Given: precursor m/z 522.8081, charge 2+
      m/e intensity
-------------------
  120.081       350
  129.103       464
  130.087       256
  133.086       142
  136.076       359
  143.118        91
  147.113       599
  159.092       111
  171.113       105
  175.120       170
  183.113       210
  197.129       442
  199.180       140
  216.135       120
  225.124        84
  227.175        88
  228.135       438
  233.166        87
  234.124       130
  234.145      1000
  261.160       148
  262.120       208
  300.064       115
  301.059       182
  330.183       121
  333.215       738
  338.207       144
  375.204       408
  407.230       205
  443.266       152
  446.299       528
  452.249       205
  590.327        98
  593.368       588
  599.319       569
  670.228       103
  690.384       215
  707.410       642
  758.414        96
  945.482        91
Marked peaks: Imm-F at 120.081; y1-H2O at 129.103; y1-NH3 at 130.087; y1 at 147.113; a2 at 197.129; LL-CO internal at 199.180; y2-H2O at 216.135; b2 at 225.124; LL internal at 227.175; LN internal at 228.135; FI-CO internal at 233.166; NF-CO internal at 234.124; y2 at 234.145; FI internal at 261.160; NF internal at 262.120; y3 at 333.215; b3 at 338.207; LNF internal at 375.204; y4 at 446.299; b4 at 452.249; y5 at 593.368; b5 at 599.319; y6-NH3 at 690.384; y6 at 707.410
Best candidate: [Gln->pyro-Glu]-QLLNFIVSK
Probability correct: 0.99
Precursor error: +0.1 ppm; Explained intensity: 79%; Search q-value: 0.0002; Measured neutral mass: 1043.602 Da; Stretches of unproven order: Q1-L2

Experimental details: The origin of the sample is Trypanosoma brucei. The sample: material: cells; time: bloodstream form. Protease for the digest: trypsin. Acquired on Q Exactive. Charge deconvolution was applied to those fragments whose charge was readable.